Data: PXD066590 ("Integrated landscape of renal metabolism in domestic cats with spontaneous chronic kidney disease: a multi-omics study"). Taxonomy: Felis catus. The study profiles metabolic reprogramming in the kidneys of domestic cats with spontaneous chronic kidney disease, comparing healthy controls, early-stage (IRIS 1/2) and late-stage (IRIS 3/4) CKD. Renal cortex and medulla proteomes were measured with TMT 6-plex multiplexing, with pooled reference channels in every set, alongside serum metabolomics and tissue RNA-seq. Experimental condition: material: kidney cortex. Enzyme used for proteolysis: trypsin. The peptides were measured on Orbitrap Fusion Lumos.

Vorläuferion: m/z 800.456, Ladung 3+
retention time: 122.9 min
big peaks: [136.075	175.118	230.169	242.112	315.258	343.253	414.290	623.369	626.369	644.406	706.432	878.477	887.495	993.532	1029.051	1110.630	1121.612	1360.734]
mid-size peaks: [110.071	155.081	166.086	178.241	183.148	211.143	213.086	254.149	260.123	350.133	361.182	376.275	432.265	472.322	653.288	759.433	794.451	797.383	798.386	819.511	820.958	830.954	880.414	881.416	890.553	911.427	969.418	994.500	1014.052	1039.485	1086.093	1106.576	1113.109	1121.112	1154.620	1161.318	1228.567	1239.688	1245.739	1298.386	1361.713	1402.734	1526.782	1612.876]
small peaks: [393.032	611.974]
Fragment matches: 175.118 [y1] | 213.086 [internal PD] | 230.169 [intact tag] | 315.258 [a1] | 343.253 [b1] | 414.290 [b2] | 623.369 [y9^2] | 626.369 [b4] | 644.406 [y6] | 759.433 [y7] | 794.451 [prec-18^3] | 820.958 [b11^2] | 830.954 [y13^2] | 878.477 [b12^2] | 887.495 [y14^2] | 993.532 [y16^2] | 1014.052 [b15^2] | 1029.051 [y17^2] | 1154.620 [b9] | 1245.739 [y9]
Candidate sequences: {"[+229.1629]-IAPDLTAQDK[+229.1629]EDIASVVR": "99%"}
Modified residues: a TMT 6/10/11-plex tag on the N-terminus and a TMT 6/10/11-plex tag on K10; Formula: C99[13C]8H181N25[15N]2O34; Calculated monoisotopic mass: 2398.3473 Da; Protein's organism: Felis catus; Measured neutral mass: 2398.346 Da; Order not fixed by the main ion series: P3-D4, T6-D9, K10-E11, I13-S15